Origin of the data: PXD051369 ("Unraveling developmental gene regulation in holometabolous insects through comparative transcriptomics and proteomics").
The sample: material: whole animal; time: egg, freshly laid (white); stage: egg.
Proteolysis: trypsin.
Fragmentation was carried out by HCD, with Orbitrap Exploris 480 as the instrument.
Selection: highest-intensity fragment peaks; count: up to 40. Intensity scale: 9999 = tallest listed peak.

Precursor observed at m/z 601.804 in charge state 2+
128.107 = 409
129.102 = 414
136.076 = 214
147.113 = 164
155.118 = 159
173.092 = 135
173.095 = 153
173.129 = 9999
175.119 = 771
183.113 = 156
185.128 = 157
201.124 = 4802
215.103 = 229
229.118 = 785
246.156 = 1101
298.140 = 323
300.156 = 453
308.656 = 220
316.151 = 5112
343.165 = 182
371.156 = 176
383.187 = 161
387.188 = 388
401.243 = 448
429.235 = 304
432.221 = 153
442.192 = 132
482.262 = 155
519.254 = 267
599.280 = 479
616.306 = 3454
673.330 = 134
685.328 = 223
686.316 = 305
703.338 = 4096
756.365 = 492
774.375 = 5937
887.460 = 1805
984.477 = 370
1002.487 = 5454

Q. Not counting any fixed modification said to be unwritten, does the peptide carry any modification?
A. None to report.

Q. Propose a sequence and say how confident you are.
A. TVDIASPSGEAR
Certainty: confident

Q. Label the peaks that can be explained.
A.
- a2, 173.129
- y1, 175.119
- b2-H2O, 183.113
- internal IA, 185.128
- b2, 201.124
- internal VD, 215.103
- internal DI, 229.118
- y2, 246.156
- b3-H2O, 298.140
- internal DIA, 300.156
- y6²⁺, 308.656
- b3, 316.151
- y7-H2O²⁺, 343.165
- internal PSGE, 371.156
- internal DIAS, 387.188
- a4, 401.243
- b4, 429.235
- y4, 432.221
- internal PSGEA, 442.192
- b5-H2O, 482.262
- y5, 519.254
- y6-NH3, 599.280
- y6, 616.306
- y7-H2O, 685.328
- y7-NH3, 686.316
- y7, 703.338
- y8-H2O, 756.365
- y8, 774.375
- y9, 887.460
- y10-H2O, 984.477
- y10, 1002.487

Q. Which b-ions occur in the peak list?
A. b2, b3 and b4.

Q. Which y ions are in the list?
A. y1, y2, y4, y5, y6, y7, y8, y9 and y10.

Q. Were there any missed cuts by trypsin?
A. Zero.

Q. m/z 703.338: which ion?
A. m/z 703.338 is identified as y7, representing the last 7 residues (SPSGEAR), charge 1+.